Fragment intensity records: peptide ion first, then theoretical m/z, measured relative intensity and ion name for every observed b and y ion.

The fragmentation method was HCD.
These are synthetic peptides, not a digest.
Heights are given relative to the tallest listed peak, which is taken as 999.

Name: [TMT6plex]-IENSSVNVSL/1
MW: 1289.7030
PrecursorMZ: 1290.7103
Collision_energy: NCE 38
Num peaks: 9
343.25 599 b1
472.30 629 b2
586.34 480 b3
673.37 609 b4
760.40 999 b5
859.47 360 b6
973.52 819 b7
1072.58 150 b8
1159.62 40 b9

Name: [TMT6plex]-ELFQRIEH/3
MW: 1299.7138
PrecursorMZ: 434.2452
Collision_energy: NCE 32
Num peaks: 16
156.08 839 y1
285.12 60 y2
359.21 280 b1
398.20 50 y3
415.22 40 y6++
452.27 519 b5++
471.76 50 y7++
472.30 460 b2
508.81 160 b6++
554.30 60 y4
573.33 999 b7++
619.37 150 b3
682.36 80 y5
747.42 30 b4
829.43 50 y6
942.52 30 y7

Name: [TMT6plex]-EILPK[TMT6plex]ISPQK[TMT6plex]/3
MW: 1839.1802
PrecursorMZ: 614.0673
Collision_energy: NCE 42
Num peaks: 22
301.20 40 y3++
359.21 999 b1
376.28 529 y1
401.26 10 y5++
472.30 859 b2
504.33 110 y2
520.35 390 b5++
576.89 170 b6++
579.88 30 y6++
585.38 749 b3
601.39 849 y3
620.41 170 b7++
628.41 609 y7++
682.43 10 b4
684.95 90 y8++
688.42 529 y4
732.96 40 b9++
801.50 160 y5
1039.69 40 b5
1158.76 10 y6
1239.81 10 b7
1255.81 70 y7

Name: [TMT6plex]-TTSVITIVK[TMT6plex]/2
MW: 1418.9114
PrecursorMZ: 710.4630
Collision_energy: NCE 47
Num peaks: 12
331.22 420 b1
376.28 559 y1
432.27 330 b2
475.34 380 y2
519.30 999 b3
588.43 110 y3
618.37 619 b4
689.48 150 y4
731.45 310 b5
802.56 60 y5
832.50 190 b6
945.58 20 b7

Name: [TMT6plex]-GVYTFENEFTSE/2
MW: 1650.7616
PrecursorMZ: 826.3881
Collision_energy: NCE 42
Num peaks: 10
148.06 220 y1
235.09 260 y2
287.19 160 b1
386.26 509 b2
549.32 569 b3
650.37 999 b4
797.44 529 b5
926.48 709 b6
1040.53 370 b7
1169.57 140 b8

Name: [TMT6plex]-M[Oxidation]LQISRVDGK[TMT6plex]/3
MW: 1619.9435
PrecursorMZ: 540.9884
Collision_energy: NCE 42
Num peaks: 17
376.28 70 y1
377.21 90 b1
402.25 70 y5++
433.30 999 y2
445.77 40 y6++
487.79 10 b6++
490.29 80 b2
502.31 70 y7++
537.32 10 b7++
548.32 509 y3
566.34 150 y8++
594.83 70 b8++
618.35 100 b3
622.88 240 y9++
647.39 320 y4
731.43 20 b4
974.57 10 b6

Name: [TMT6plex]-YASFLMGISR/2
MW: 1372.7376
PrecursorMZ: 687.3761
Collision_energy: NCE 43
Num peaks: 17
175.12 999 y1
262.15 220 y2
375.24 60 y3
393.23 669 b1
432.26 200 y4
464.27 390 b2
551.30 639 b3
563.30 150 y5
676.38 100 y6
698.37 889 b4
811.46 579 b5
823.45 80 y7
910.48 140 y8
942.50 130 b6
981.52 220 y9
999.52 220 b7
1112.60 10 b8

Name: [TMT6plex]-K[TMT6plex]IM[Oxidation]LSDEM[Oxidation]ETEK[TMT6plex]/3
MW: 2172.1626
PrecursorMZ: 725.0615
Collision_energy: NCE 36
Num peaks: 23
294.22 213 b1++
350.76 360 b2++
376.28 786 y1
424.28 360 b3++
441.73 33 y5++
480.82 180 b4++
505.32 688 y2
524.34 180 b5++
581.85 720 b6++
587.43 213 b1
606.37 999 y3
646.37 557 b7++
700.51 131 b2
719.89 82 b8++
735.41 704 y4
784.41 49 b9++
834.93 33 b10++
847.55 49 b3
882.44 131 y5
1011.49 147 y6
1126.51 82 y7
1162.69 82 b6
1213.55 98 y8

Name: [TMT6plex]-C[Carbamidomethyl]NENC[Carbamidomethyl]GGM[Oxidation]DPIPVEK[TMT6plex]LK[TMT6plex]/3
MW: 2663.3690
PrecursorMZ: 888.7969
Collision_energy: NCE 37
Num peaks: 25
376.28 190 y1
390.20 80 b1
423.81 100 y3++
488.33 50 y4++
489.36 100 y2
504.24 70 b2
537.87 20 y5++
586.39 999 y6++
633.29 140 b3
642.94 30 y7++
691.46 390 y8++
747.33 150 b4
748.98 30 y9++
846.62 70 y3
907.36 90 b5
964.38 60 b6
975.66 80 y4
1021.40 90 b7
1074.73 40 y5
1168.44 10 b8
1171.78 400 y6
1283.47 90 b9
1284.87 20 y7
1381.92 30 y8
1493.60 10 b11

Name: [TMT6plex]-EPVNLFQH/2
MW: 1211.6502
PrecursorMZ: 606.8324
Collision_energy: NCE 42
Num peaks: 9
156.08 849 y1
284.14 30 y2
359.21 679 b1
431.20 20 y3
456.27 220 b2
555.33 310 b3
669.38 999 b4
782.46 310 b5
929.53 60 b6

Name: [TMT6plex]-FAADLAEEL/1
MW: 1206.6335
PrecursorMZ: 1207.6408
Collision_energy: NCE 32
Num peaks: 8
377.24 220 b1
448.28 230 b2
519.31 170 b3
634.34 999 b4
747.42 370 b5
818.46 320 b6
947.50 260 b7
1076.55 180 b8

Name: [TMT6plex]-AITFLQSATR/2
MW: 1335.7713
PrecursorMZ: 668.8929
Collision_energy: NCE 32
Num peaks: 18
175.12 699 y1
276.17 70 y2
301.21 999 b1
347.20 70 y3
414.29 719 b2
434.24 140 y4
515.34 390 b3
562.29 150 y5
662.41 789 b4
675.38 210 y6
775.49 669 b5
822.45 310 y7
903.55 470 b6
923.49 969 y8
990.58 260 b7
1036.58 919 y9
1061.62 210 b8
1162.67 280 b9